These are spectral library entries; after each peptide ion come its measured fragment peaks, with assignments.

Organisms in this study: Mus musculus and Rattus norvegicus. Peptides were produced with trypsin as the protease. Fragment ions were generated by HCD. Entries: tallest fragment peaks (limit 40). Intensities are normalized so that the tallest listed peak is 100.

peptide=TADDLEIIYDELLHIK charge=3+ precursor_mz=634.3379
101.072	17	?
110.072	11	H immonium
136.076	34	Y immonium
145.098	100	a2
147.114	6	y1
173.093	39	b2
199.182	7	?
201.125	7	DL-CO internal
215.140	11	LE-CO internal
223.156	8	LH-CO internal
229.120	10	DL internal
243.135	23	LE internal
251.151	24	LH internal
260.199	9	y2
288.122	7	b3
302.100	12	ADD internal
302.773	9	?
316.152	6	?
344.146	18	DDL internal
358.164	17	DLE internal
364.235	7	LLH internal
397.257	35	y3
403.148	10	b4
455.180	7	?
471.244	9	DLEI internal
473.191	36	DDLE internal
510.344	15	y4
586.273	12	?
608.305	9	?
623.428	11	y5
627.265	9	b6-H2O
645.276	11	b6
752.467	10	y6
758.358	6	b7
771.369	14	?
867.492	27	y7
884.449	17	?
1030.565	39	y8
1143.641	24	y9
1257.736	8	?
Match confidence: very strong

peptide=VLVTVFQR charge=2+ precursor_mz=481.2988
101.072	4	Q immonium
110.072	9	?
120.082	38	F immonium
129.103	10	?
130.087	4	?
134.046	5	?
136.076	10	?
147.113	5	?
158.093	4	y1-NH3
159.113	4	?
173.130	9	VT-CO internal
175.120	23	y1
183.114	5	VT-H2O internal
185.166	90	a2
191.119	7	?
200.140	6	?
201.125	9	VT internal
207.113	7	?
213.161	60	b2
233.166	5	?
241.200	3	?
276.135	6	FQ internal
282.182	7	?
286.153	5	y2-NH3
302.769	3	?
303.178	3	y2
304.132	5	?
312.230	4	b3
433.222	9	y3-NH3
450.247	20	y3
467.195	10	?
549.317	22	y4
606.343	4	?
650.364	80	y5
660.352	3	?
728.377	5	?
731.418	6	y6-H2O
749.433	100	y6
808.402	3	?
862.517	14	y7
Match confidence: very strong

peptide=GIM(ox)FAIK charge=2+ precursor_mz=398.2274
110.072	11	?
120.082	9	F immonium
129.103	18	y1-H2O
130.087	15	y1-NH3
136.076	3	?
143.119	100	a2
147.113	25	y1
171.114	15	b2
175.119	5	?
180.103	4	?
183.150	2	?
185.166	4	?
187.145	15	?
215.140	4	?
219.114	4	FA internal
221.104	5	?
231.115	4	?
242.188	3	y2-H2O
246.182	6	?
249.099	7	?
260.198	11	y2
267.116	4	M(ox)F-CO internal
281.175	7	?
295.112	19	M(ox)F internal
302.151	12	?
318.151	4	b3
322.189	2	?
331.237	9	y3
362.185	3	?
366.149	26	M(ox)FA internal
388.233	3	?
435.275	4	?
451.240	3	?
478.304	12	y4
479.235	3	IM(ox)FA internal
534.318	4	?
548.358	4	?
561.342	25	y5-CH4SO
625.340	24	y5
653.349	4	?
Match confidence: very strong

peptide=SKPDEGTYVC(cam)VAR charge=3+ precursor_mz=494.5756
110.072	24	?
115.087	65	?
129.103	64	?
130.087	15	?
136.076	62	Y immonium
143.083	73	?
147.113	19	?
166.062	14	?
169.098	15	?
175.120	80	y1
204.135	13	?
210.027	11	?
213.088	13	?
229.103	23	?
232.112	11	?
246.158	16	y2
258.147	12	?
260.109	10	?
274.188	38	?
302.791	14	?
305.183	27	?
342.131	13	PDE internal
345.226	22	y3
387.272	48	?
423.238	21	?
442.242	19	?
458.759	12	?
459.203	15	?
462.252	12	?
485.745	12	?
505.258	83	y4
555.327	15	?
604.326	34	y5
638.362	18	?
660.389	43	?
702.370	25	?
751.409	12	?
767.391	12	y6
774.432	56	?
845.470	100	?
Match confidence: very strong